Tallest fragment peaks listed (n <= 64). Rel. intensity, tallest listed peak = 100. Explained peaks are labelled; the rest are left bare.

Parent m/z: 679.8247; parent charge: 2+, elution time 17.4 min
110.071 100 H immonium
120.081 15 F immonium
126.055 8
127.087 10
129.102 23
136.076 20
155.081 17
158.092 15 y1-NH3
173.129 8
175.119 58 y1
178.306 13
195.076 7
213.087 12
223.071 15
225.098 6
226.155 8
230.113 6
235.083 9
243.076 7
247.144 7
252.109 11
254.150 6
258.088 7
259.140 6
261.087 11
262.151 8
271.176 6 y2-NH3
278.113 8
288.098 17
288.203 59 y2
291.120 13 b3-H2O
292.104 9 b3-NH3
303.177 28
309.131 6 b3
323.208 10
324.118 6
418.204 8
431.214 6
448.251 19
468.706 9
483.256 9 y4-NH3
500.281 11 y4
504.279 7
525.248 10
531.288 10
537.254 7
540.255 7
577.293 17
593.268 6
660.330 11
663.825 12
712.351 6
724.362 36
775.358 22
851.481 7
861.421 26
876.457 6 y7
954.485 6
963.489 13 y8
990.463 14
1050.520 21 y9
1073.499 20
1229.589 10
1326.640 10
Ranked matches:
1. GNHSSTQFPDLR	99%
Modified residues: none; Elemental formula: C57H87N19O20; Mass error: -1.9 ppm; Backbone bonds with an ion: 6 of 11; Source protein: Malate dehydrogenase (O3P69_013232, A0AAW0TZ56); Residues: 185-196; Taxon: Scylla paramamosain; Precursor neutral mass: 1357.635 Da; Cleavage: one end was not made by the enzyme; Order taken from the database: G1-H3, T6-F8, P9-D10

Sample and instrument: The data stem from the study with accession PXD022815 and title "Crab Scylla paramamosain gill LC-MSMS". The specimen is from Scylla paramamosain. The protease used was trypsin. Tandem mass spectra were obtained on Orbitrap Fusion Lumos by means of HCD fragmentation.